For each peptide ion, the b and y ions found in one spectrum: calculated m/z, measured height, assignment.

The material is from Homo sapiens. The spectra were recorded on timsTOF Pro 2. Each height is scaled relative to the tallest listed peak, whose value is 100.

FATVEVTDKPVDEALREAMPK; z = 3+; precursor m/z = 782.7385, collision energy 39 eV
419.229	80	b4
548.271	44	b5
575.286	17	y5
647.340	31	b6
678.353	57	y12++
731.387	32	y6
742.401	69	y13++
748.388	53	b7
799.914	81	y14++
850.438	100	y15++
899.972	55	y16++
964.493	56	y17++
1014.028	36	y18++
1044.551	23	y9
1052.025	84	b19++
1064.551	38	y19++
1100.070	57	y20++
1355.699	34	y12

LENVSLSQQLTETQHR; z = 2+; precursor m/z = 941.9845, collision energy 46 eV
312.178	69	y2
357.177	100	b3
440.236	82	y3
456.245	66	b4
541.284	97	y4
543.277	69	b5
670.327	58	y5
743.393	35	b7
771.374	51	y6
884.458	67	y7
999.511	58	b9
1012.517	62	y8
1112.595	54	b10
1140.576	64	y9
1227.608	40	y10
1427.724	58	y12

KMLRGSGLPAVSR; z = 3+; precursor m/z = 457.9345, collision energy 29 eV
529.309	73	y5
529.328	63	b4
556.830	100	y11++
622.351	32	y12++
642.393	97	y6
843.468	22	y9
843.487	71	b8

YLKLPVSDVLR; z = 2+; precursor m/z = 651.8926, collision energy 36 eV
277.155	83	b2
405.250	65	b3
518.334	100	b4
688.399	73	y6
785.452	84	y7
898.536	54	y8
1026.631	71	y9
1139.715	51	y10

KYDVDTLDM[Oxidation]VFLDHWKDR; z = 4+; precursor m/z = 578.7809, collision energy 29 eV
290.146	67	y2
407.193	51	b3
418.241	55	y3
428.707	67	y6++
485.249	15	y7++
506.261	60	b4
558.783	78	y8++
604.320	36	y4
608.317	69	y9++
621.288	80	b5
681.835	91	y10++
722.336	75	b6
739.348	99	y11++
741.379	62	y5
835.420	46	b7
856.406	100	y6
950.447	45	b8
1010.975	70	y16++
1097.482	30	b9
1116.558	53	y8